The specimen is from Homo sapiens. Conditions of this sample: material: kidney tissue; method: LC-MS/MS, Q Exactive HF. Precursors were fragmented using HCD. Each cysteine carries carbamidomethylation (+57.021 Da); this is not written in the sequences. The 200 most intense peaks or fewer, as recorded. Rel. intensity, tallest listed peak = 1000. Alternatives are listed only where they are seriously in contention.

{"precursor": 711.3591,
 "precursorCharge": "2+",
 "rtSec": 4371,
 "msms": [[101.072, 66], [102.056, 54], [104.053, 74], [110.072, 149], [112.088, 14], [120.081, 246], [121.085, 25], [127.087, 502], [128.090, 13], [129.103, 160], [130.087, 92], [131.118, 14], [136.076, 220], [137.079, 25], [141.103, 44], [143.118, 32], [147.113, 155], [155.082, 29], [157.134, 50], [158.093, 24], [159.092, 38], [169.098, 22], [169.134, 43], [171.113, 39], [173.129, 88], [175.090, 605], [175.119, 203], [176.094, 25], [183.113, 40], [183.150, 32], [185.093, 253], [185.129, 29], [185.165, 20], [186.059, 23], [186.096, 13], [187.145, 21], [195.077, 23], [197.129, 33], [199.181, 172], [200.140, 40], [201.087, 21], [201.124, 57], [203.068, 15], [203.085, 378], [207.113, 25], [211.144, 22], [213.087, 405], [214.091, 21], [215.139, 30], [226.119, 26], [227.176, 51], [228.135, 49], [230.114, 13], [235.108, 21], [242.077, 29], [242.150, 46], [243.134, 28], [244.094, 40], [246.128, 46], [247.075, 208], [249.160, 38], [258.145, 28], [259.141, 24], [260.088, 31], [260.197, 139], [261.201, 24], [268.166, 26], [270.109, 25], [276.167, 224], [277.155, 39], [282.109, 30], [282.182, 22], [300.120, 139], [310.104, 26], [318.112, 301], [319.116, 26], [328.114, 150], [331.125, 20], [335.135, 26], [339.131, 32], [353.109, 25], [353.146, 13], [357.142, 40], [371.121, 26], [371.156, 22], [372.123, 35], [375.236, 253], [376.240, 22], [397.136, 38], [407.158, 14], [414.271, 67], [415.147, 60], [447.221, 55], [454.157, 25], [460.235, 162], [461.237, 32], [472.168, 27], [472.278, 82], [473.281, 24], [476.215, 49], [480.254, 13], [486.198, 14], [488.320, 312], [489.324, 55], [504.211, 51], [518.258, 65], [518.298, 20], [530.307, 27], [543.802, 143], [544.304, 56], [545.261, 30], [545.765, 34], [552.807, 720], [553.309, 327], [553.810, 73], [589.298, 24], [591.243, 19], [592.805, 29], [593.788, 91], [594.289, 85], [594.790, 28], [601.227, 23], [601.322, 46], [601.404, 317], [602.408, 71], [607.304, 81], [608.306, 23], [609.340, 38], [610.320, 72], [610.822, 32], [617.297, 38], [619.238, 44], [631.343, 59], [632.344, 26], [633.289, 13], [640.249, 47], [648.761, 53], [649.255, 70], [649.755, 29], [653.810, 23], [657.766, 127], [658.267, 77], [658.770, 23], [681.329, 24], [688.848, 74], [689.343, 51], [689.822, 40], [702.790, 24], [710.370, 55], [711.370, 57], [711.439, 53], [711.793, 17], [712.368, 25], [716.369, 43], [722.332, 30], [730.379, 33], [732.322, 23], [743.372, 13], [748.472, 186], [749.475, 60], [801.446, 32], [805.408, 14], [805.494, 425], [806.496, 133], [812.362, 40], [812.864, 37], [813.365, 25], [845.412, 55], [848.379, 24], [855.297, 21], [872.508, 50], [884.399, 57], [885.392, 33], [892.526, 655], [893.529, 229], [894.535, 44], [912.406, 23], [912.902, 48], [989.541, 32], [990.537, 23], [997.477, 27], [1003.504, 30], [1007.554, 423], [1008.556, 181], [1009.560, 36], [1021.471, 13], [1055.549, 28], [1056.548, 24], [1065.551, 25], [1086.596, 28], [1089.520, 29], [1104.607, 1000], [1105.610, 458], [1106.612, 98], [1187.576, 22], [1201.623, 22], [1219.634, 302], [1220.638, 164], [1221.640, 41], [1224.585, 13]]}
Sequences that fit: {"AMDPDSGFLLVTR": "99%"}
PTMs: none; Formula: C62H100N16O20S; Mass error: +1.1 ppm; Share of listed intensity explained: 65%; Backbone bonds with an ion: 11 of 12; From protein: Cadherin-16 (CDH16, O75309); Order not shown by the fragments: A1-M2
Labelled peaks: 104.053 [imm M], 112.088 [imm R-NH3], 120.081 [imm F], 121.085 [imm F iso1], 158.093 [y1-NH3], 173.129 [int. VT-CO], 175.090 [a2], 175.119 [y1], 176.094 [a2 iso1], 183.113 [int. VT-H2O], 185.093 [int. DP-CO], 199.181 [int. LL-CO], 201.124 [int. VT], 203.068 [int. DS], 203.085 [b2], 213.087 [int. DP], 214.091 [int. DP iso1], 227.176 [int. LL], 242.077 [int. DSG-H2O], 247.075 [int. MD], 259.141 [y2-NH3], 260.088 [int. DSG], 276.167 [y2], 282.109 [int. PDS-H2O], 300.120 [int. PDS], 318.112 [b3], 319.116 [b3 iso1], 328.114 [int. DPD], 357.142 [int. PDSG], 375.236 [y3], 376.240 [y3 iso1], 407.158 [int. DSGF], 415.147 [int. DPDS], 488.320 [y4], 489.324 [y4 iso1], 504.211 [int. PDSGF], 543.802 [y10-H2O++], 544.304 [y10-H2O++ iso1], 552.807 [y10++], 553.309 [y10++ iso1], 553.810 [y10++ iso2], 601.404 [y5], 602.408 [y5 iso1], 610.320 [y11++], 610.822 [y11++ iso1], 617.297 [int. PDSGFL], 748.472 [y6], 749.475 [y6 iso1], 805.494 [y7], 806.496 [y7 iso1], 892.526 [y8], 893.529 [y8 iso1], 894.535 [y8 iso2], 989.541 [y9-H2O], 990.537 [y9-H2O iso1], 1007.554 [y9], 1008.556 [y9 iso1], 1009.560 [y9 iso2], 1086.596 [y10-H2O], 1104.607 [y10], 1105.610 [y10 iso1], 1106.612 [y10 iso2], 1201.623 [y11-H2O], 1219.634 [y11], 1220.638 [y11 iso1], 1221.640 [y11 iso2]